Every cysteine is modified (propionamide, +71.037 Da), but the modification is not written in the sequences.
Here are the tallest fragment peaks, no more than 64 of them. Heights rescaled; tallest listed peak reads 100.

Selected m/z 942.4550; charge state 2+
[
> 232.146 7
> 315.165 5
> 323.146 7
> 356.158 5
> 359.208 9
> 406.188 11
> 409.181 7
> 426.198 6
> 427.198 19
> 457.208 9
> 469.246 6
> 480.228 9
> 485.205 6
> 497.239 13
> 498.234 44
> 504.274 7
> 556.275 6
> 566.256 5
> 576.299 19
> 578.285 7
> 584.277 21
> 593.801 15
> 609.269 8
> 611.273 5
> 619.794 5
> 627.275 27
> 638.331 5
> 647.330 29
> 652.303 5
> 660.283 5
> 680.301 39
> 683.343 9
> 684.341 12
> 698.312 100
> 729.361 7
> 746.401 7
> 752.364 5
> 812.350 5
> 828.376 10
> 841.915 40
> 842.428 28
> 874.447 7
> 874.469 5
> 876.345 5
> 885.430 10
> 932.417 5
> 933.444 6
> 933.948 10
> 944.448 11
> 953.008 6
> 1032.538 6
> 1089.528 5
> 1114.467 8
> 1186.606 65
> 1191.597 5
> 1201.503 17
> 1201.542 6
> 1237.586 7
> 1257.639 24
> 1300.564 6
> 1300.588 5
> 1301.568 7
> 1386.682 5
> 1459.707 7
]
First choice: GGSPGAAEAPGSAQVAGLCGR - secure
Modifications: only the fixed ones
Chemical formula: C76H126N26O28S
Monoisotopic mass: 1882.8956 Da
Precursor mass error: -0.1 ppm
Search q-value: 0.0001
Species: Homo sapiens
Peptide ends: one end was not made by the enzyme
What each peak is: [(698.312, "b9"), (1186.606, "y12"), (498.234, "b7"), (841.915, "y18(2+)"), (680.301, "b9-H2O"), (647.330, "y6"), (627.275, "b8"), (1257.639, "y13"), (427.198, "b6"), (576.299, "y5"), (593.801, "y12(2+)"), (497.239, "internal-PGAAEA"), (406.188, "y3"), (885.430, "y19(2+)"), (933.948, "p-NH3(2+)"), (480.228, "b7-H2O"), (609.269, "b8-H2O"), (409.181, "b6-H2O"), (746.401, "y7"), (729.361, "y15(2+)"), (1237.586, "b15"), (874.447, "y8"), (1032.538, "y10"), (426.198, "internal-PGAAE"), (933.444, "p-H2O(2+)"), (356.158, "b5"), (1386.682, "y14")]

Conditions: The analysed material came from Homo sapiens. Experimental condition: material: cerebral cortex; clinical group: Alzheimer disease; extract: sarkosyl-insoluble fraction. Proteolytic enzyme: trypsin. Source instrument: timsTOF Pro.